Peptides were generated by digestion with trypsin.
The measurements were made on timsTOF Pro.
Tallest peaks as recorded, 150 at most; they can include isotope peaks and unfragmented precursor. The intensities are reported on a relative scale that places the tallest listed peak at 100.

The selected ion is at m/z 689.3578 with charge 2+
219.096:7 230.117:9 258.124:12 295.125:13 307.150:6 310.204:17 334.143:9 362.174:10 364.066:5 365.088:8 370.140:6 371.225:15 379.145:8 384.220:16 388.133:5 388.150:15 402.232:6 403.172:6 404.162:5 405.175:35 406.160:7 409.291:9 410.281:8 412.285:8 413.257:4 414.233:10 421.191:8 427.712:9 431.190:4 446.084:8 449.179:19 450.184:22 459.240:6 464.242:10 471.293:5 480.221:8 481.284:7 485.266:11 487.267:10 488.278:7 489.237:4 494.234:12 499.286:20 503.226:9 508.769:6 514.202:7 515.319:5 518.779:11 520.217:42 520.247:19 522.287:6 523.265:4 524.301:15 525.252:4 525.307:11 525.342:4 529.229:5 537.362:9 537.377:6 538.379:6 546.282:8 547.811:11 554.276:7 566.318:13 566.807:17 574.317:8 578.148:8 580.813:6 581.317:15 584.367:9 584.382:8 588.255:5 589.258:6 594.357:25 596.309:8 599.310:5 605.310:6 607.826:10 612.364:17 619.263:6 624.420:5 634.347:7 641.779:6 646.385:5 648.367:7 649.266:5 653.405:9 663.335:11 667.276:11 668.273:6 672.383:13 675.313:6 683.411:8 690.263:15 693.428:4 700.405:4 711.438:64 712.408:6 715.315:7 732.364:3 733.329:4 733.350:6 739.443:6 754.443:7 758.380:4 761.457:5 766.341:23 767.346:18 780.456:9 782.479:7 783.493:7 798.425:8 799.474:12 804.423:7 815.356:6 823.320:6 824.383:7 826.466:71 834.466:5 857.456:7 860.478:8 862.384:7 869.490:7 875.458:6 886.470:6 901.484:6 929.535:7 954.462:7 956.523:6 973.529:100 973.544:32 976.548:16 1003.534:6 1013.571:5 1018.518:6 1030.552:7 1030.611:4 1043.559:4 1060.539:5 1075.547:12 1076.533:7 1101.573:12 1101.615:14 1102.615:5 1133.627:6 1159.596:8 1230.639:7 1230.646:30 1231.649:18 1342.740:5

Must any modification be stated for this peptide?
Modifications to report: none.

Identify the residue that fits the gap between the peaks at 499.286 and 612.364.
Delta = 113.078; match: leucine or isoleucine (L/I) (residue mass 113.084).

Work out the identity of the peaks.
219.096 [y2 +AE], 405.175 [y3 +W], 667.276 [y5 +DF], 766.341 [y6 +V], 1075.547 [y9 +PVL], 499.286 [b5], 612.364 [b6 +L], 711.438 [b7 +V], 826.466 [b8 +D], 973.529 [b9 +F], 487.267 [b9++], 1159.596 [b10 +W], 1230.646 [b11 +A], 649.266 [y5-H2O], 481.284 [b5-H2O], 594.357 [b6-H2O], 693.428 [b7-H2O], 956.523 [b9-NH3], 471.293 [a5], 449.179 [int(DFW)], 520.217 [int(DFWA)], 767.346 [y6 iso1], 1231.649 [b11 iso1]

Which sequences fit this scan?
* SSKPVLVDFWAE (prob. 99%)

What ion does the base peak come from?
The peak at m/z 973.529 is assigned to b9, which represents the first 9 residues (SSKPVLVDF), charge 1+.

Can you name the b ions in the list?
b5, b6, b7, b8, b9, b10 and b11.